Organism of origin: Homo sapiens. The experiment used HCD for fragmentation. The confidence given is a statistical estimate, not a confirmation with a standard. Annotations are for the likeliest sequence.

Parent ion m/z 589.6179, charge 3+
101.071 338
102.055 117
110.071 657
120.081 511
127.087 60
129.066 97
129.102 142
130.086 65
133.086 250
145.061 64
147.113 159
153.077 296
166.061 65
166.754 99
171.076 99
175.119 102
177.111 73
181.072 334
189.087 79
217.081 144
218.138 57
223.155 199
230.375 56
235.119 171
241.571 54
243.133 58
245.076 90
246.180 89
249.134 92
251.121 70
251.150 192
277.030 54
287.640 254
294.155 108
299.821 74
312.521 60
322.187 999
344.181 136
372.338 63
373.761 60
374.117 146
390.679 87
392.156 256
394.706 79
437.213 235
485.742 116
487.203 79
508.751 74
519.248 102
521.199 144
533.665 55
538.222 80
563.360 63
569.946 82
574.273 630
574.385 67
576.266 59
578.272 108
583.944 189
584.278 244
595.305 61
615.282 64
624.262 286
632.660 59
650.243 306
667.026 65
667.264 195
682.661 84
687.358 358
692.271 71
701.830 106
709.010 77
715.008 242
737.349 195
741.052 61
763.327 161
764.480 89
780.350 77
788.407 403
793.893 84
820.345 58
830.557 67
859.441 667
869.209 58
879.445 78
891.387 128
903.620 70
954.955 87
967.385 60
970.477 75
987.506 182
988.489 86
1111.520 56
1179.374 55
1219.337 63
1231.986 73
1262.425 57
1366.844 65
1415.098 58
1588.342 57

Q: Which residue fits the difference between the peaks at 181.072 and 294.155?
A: A difference of 113.083 is observed; it matches leucine or isoleucine (L/I), residue mass 113.084.

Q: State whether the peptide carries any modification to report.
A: Yes. Modification list: carbamylation on the N-terminus.

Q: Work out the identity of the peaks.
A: {"y1": 175.119, "y2": 322.187, "y3": 437.213, "y4": 574.273, "y4^2": 287.640, "y5": 687.358, "y5^2": 344.181, "y6": 788.407, "y6^2": 394.706, "y7": 859.441, "y8": 987.506, "y12^2": 737.349, "y13^2": 793.893, "b1": 181.072, "b2": 294.155, "b4": 538.222, "b5": 667.264, "b6": 780.350, "b6^2": 390.679, "y8-NH3": 970.477, "y8-NH3^2": 485.742, "b7-NH3": 891.387, "a1": 153.077, "parent-NH3^3": 583.944, "internal DE-CO": 217.081, "internal LH-CO": 223.155, "internal EL": 243.133, "internal DE": 245.076, "internal LH": 251.150, "internal DEE": 374.117, "internal LDEE": 487.203, "immonium Q": 101.071, "immonium E": 102.055, "immonium H": 110.071, "immonium F": 120.081, "parent-NH3^3 13C": 584.278}

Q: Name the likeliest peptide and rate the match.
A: [Carbamyl]-HLDEELQATLHDFR (prob. 0.99)